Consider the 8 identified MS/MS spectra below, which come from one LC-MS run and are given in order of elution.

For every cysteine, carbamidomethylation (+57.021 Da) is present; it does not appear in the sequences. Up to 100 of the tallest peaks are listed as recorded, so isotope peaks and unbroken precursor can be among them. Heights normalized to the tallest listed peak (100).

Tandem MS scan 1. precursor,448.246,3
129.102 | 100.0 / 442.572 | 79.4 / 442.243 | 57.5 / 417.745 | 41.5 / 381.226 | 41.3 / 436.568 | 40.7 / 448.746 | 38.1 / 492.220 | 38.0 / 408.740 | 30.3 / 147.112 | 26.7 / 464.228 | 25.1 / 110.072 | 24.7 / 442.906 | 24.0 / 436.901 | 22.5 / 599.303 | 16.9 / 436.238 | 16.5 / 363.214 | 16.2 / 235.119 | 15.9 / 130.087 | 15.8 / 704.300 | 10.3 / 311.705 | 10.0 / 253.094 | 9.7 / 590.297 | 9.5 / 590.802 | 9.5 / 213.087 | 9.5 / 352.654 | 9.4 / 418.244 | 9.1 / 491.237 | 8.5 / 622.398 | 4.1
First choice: QKDHPDLKPHK 90%
Bonds covered: 4 of 10
Protein: Uncharacterized protein (PP_0023, Q88RV6)
Position in protein: 27-37
Matched peaks: 110.072 [H immonium]; 129.102 [y1-H2O]; 130.087 [y1-NH3]; 147.112 [y1]; 213.087 [internal-PD]; 235.119 [internal-HP]; 253.094 [internal-DH]; 311.705 [y5^2]; 352.654 [b6-NH3^2]; 363.214 [y3-H2O]; 381.226 [y3]; 408.740 [y7-H2O^2]; 417.745 [y7^2]; 418.244 [y7^2 isotope]; 442.243 [p-H2O^3]; 442.572 [p-NH3^3]; 442.906 [p-NH3^3 isotope]; 491.237 [b4-H2O]; 492.220 [b4-NH3]; 590.297 [b10-NH3^2]; 590.802 [b10-NH3^2 isotope]; 622.398 [y5]; 704.300 [b6-NH3]

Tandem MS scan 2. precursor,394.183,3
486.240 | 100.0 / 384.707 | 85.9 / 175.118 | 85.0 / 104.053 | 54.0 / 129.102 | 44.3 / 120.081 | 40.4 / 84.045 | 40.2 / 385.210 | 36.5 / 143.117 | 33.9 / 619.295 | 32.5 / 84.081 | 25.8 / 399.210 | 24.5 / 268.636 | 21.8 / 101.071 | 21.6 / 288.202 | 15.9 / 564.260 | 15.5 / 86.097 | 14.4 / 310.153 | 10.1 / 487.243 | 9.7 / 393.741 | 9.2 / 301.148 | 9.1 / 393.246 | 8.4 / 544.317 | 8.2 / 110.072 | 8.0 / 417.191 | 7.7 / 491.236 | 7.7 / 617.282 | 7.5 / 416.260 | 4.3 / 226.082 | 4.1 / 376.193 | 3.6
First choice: CKQFMSSHR 99%
Bonds covered: 5 of 8
Protein: Arginine/ornithine transport ATP-binding protein AotP (aotP, Q88R51)
Position in protein: 249-257
Matched peaks: 84.045 [Q-NH3 immonium]; 84.081 [K-NH3 immonium]; 101.071 [Q immonium]; 104.053 [M immonium]; 110.072 [H immonium]; 120.081 [F immonium]; 175.118 [y1]; 399.210 [y3]; 417.191 [b3]; 486.240 [y4]; 487.243 [y4 isotope]; 564.260 [b4]; 617.282 [y5]

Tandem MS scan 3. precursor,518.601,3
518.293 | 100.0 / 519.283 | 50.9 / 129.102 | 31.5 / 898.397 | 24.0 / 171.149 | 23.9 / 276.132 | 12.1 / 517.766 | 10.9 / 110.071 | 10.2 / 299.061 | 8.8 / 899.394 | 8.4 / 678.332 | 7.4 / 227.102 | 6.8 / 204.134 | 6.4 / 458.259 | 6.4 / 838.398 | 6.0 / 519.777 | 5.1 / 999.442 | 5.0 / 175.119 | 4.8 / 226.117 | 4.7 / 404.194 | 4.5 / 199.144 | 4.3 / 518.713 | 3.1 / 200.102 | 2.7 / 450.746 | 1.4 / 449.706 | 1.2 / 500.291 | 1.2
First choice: VVDLKTPGSEESHR 90%
Bonds covered: 4 of 13
Protein: 7-carboxy-7-deazaguanine synthase (queE, Q88NI4)
Position in protein: 116-129
Matched peaks: 110.071 [H immonium]; 171.149 [a2]; 175.119 [y1]; 199.144 [b2]; 449.706 [y8^2]; 458.259 [internal-DLKT]; 678.332 [y12^2]; 898.397 [y8]; 899.394 [y8 isotope]; 999.442 [y9]

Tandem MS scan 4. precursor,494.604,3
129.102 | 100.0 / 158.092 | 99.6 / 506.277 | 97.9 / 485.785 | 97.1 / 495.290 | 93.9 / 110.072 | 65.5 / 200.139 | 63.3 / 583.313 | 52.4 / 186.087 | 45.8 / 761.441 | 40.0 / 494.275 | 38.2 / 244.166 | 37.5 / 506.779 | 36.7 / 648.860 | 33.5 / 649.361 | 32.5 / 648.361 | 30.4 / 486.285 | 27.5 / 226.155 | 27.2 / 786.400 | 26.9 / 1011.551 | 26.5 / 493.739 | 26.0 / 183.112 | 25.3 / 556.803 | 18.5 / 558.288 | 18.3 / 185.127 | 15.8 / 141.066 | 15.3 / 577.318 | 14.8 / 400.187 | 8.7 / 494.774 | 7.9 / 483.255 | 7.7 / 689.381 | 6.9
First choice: NALATPKDIAENPK 90%
Bonds covered: 6 of 13
Protein: NLPA lipoprotein (plpB, Q88CL5)
Position in protein: 154-167
Matched peaks: 129.102 [y1-H2O]; 158.092 [a2]; 185.127 [internal-AL]; 186.087 [b2]; 226.155 [y2-H2O]; 244.166 [y2]; 506.277 [y9^2]; 506.779 [y9^2 isotope]; 556.803 [y10^2]; 558.288 [y5]; 583.313 [y11-H2O^2]; 648.860 [y12^2]; 649.361 [y12^2 isotope]; 786.400 [y7]; 1011.551 [y9]

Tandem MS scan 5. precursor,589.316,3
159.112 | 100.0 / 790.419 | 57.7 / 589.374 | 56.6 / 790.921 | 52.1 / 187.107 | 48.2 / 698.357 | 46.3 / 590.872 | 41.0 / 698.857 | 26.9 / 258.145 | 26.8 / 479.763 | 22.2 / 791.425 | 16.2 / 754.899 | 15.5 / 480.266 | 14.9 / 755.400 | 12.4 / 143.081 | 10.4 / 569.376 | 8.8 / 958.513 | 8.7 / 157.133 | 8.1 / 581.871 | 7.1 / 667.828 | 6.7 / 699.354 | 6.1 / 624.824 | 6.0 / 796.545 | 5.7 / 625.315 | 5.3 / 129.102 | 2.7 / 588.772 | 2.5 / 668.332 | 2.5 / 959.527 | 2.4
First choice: SVAIFSDADRHALHVK 90%
Bonds covered: 4 of 15
Protein: Biotin carboxylase (pycA, Q88C36)
Position in protein: 28-43
Matched peaks: 129.102 [y1-H2O]; 159.112 [a2]; 187.107 [b2]; 258.145 [b3]; 479.763 [y8-NH3^2]; 480.266 [y8-NH3^2 isotope]; 624.824 [y11^2]; 698.357 [y12^2]; 698.857 [y12^2 isotope]; 699.354 [y12^2 2nd isotope]; 754.899 [y13^2]; 755.400 [y13^2 isotope]; 790.419 [y14^2]; 790.921 [y14^2 isotope]; 791.425 [y14^2 2nd isotope]; 958.513 [y8-NH3]

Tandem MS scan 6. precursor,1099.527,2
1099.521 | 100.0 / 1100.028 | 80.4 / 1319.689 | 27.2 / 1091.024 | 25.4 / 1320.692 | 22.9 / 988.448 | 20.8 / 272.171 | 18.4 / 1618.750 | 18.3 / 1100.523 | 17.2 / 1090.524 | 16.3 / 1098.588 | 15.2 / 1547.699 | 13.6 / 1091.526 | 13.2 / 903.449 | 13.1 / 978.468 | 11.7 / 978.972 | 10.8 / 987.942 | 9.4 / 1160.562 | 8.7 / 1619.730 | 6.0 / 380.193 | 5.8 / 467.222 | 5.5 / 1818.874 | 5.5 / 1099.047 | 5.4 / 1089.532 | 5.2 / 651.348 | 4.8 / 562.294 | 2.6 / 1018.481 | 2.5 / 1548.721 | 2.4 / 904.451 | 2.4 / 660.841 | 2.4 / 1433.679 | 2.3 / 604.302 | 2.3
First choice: IEHSLANCLAADGIEGEVSGR 99%
Bonds covered: 11 of 20
Protein: guanosine-3',5'-bis(diphosphate) 3'-diphosphatase (spoT, Q88C81)
Position in protein: 216-236
Matched peaks: 380.193 [b3]; 467.222 [b4]; 562.294 [b5-H2O]; 604.302 [y6]; 651.348 [b6]; 903.449 [y9]; 904.451 [y9 isotope]; 978.468 [y19^2]; 978.972 [y19^2 isotope]; 1018.481 [y10]; 1089.532 [y11]; 1090.524 [p-H2O^2]; 1091.024 [p-NH3^2]; 1091.526 [p-NH3^2 isotope]; 1160.562 [y12]; 1433.679 [y14]; 1547.699 [y15]; 1618.750 [y16]; 1818.874 [y18]

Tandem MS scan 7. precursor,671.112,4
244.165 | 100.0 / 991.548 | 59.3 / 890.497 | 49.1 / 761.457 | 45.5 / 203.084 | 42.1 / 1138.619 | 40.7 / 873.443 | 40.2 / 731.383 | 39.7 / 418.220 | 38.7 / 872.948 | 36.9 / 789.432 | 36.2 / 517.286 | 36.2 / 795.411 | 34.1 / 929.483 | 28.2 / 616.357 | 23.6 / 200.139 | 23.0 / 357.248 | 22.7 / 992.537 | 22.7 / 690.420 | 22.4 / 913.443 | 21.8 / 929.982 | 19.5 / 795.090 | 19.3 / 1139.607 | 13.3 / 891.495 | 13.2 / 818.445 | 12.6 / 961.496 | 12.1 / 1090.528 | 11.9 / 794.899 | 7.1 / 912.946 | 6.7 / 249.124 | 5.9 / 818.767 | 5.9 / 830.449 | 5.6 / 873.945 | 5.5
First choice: QVAPADKIIGVAQGNKEMVDVVGWR selected as M+1 90%
Bonds covered: 11 of 24
Matched peaks: 200.139 [a2]; 418.220 [y3]; 517.286 [y4]; 616.357 [y5]; 731.383 [y6]; 794.899 [y14^2]; 818.445 [y23^3]; 830.449 [y7]; 872.948 [y16^2]; 873.443 [y16^2 isotope]; 873.945 [y16^2 2nd isotope]; 929.483 [y17^2]; 929.982 [y17^2 isotope]; 961.496 [y8]; 1090.528 [y9]
Probable second peptide in the scan: AMFTEAYAVIPK [z=2] - 203.084 [b2]; 244.165 [y2]; 357.248 [y3]; 690.420 [y6]; 761.457 [y7]; 890.497 [y8]; 991.548 [y9]; 1138.619 [y10]

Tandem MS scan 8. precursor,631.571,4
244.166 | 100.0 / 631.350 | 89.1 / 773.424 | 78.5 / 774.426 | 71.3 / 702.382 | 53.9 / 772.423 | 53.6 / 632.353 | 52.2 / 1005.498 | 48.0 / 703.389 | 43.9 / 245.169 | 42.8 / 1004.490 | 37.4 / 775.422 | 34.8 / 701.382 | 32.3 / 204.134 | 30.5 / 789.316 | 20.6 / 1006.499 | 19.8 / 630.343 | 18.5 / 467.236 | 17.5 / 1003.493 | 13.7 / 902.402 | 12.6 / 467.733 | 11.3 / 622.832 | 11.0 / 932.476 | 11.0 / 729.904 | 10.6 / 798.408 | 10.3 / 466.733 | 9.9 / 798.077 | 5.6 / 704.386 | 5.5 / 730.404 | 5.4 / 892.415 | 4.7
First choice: MEDREQLYTLLAQKDWDAIGK 90%
Bonds covered: 7 of 20
Protein: DUF2726 domain-containing protein (PP_1922, Q88LK9)
Position in protein: 1-21
Matched peaks: 204.134 [y2]; 622.832 [y11^2]; 729.904 [y13^2]; 730.404 [y13^2 isotope]; 789.316 [b6]; 798.077 [y20^3]; 798.408 [y20^3 isotope]; 902.402 [b7]; 932.476 [y8]

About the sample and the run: Sample: Pseudomonas putida KT2440. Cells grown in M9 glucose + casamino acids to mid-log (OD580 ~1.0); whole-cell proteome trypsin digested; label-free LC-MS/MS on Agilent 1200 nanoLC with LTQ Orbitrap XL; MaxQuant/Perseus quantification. Sample conditions: strain: PaW85 (KT2440 isogenic); material: whole cells; genotype: truA deletion; medium: M9 glucose + casamino acids; time: mid-log phase. Enzyme used for proteolysis: trypsin. Instrument = LTQ Orbitrap XL.